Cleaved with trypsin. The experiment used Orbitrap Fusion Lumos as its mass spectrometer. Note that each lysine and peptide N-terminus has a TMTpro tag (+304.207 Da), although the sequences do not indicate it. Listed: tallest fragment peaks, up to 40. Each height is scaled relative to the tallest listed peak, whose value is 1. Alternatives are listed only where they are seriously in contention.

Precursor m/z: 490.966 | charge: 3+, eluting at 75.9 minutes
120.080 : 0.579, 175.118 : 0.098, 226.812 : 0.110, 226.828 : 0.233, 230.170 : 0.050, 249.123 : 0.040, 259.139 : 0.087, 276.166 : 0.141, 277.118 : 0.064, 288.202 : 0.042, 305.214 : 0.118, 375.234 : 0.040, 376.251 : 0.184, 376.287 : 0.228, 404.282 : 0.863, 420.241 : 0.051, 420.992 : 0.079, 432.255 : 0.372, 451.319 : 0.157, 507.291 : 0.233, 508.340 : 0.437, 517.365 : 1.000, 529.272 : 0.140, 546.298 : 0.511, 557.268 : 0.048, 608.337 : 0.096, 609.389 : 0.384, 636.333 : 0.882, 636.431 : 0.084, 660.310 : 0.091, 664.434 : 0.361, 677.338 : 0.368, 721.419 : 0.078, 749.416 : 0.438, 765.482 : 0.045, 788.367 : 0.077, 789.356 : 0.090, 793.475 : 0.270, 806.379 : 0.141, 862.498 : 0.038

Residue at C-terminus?
Lysine, i.e. K.

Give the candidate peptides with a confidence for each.
AMELLTGK
Confidence in the match: firm, 99%

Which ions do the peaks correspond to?
y1 = 451.319, y2 = 508.340, y3 = 609.389, b1 = 376.251, b2 = 507.291, b3 = 636.333, b4 = 749.416, b5 = 862.498, a3 = 608.337, a4 = 721.419, intact tag = 305.214
Probably mixed in: VLFEMNGVTR (3+), giving y1 = 175.118, y2 = 276.166, y3 = 375.234, y4 = 432.255, b2 = 517.365, y5 = 546.298, b3 = 664.434, y6 = 677.338, b4 = 793.475, y7 = 806.379